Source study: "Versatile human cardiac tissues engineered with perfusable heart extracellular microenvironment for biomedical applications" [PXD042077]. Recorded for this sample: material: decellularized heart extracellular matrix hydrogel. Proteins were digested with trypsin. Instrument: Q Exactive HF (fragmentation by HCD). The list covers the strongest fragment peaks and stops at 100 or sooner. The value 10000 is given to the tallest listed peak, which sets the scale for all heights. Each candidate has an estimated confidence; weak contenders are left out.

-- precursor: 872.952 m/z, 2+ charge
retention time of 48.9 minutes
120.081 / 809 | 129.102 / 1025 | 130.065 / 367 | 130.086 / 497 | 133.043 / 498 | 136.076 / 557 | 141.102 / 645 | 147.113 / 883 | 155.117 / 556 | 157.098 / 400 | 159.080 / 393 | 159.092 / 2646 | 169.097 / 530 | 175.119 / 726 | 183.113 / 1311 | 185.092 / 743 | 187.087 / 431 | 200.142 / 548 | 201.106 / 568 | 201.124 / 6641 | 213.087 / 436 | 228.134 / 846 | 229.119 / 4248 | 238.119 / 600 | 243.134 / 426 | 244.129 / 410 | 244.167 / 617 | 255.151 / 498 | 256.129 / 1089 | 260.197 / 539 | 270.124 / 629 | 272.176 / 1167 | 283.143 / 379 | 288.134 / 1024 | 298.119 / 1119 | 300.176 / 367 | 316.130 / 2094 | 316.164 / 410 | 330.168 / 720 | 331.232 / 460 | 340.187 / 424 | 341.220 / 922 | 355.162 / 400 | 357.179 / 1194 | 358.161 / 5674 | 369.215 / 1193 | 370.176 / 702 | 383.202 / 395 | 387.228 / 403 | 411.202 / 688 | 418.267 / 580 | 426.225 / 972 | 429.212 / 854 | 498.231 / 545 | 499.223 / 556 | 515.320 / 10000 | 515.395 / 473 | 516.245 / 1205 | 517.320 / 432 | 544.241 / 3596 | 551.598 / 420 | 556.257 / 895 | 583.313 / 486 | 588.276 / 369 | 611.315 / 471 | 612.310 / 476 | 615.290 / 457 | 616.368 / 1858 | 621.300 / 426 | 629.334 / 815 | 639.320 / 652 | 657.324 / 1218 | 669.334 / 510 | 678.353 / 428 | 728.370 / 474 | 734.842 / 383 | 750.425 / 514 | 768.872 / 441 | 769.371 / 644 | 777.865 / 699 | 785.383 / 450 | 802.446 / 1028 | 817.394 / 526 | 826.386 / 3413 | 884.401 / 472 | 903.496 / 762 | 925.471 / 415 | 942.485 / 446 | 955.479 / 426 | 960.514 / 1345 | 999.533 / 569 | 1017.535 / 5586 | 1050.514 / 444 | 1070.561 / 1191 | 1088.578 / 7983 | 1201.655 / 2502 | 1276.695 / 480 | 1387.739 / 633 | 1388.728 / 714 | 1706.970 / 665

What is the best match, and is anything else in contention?
#1 N(deam)LEWIAGGTWTPSALK	firm

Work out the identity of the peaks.
y5	515.320
y11	1088.578
a2	201.124
b3	358.161
y10	1017.535
b2	229.119
b4	544.241
W immonium	159.092
y12	1201.655
int. EW	316.130
y6	616.368
y9	960.514
b5	657.324
a4	516.245
int. TPSA	357.179
int. PSAL	369.215
y11-H2O	1070.561
int. EW-H2O	298.119
int. PSA	256.129
y7	802.446
y1-H2O	129.102
int. TW	288.134
y1	147.113
int. LEW	429.212
a5	629.334
y8	903.496
int. PS	185.092
a3	330.168
int. LEW-H2O	411.202
b5-H2O	639.320
y13	1387.739
int. TW-H2O	270.124
int. PSA-H2O	238.119
y4	418.267
y10-H2O	999.533
y2	260.197
y1-NH3	130.086
b6	728.370
y3	331.232
b7	785.383
int. LE	243.134
int. PS-CO	157.098

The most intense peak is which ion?
Ion y5 is the peak at m/z 515.320: the last 5 residues (PSALK), charge 1+.

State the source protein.
VWFA domain-containing protein (A0A8D0MCD5), residues 747 to 762; number of other genes with the same peptide: 12.

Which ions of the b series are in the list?
b2, b3, b4, b5, b6 and b7.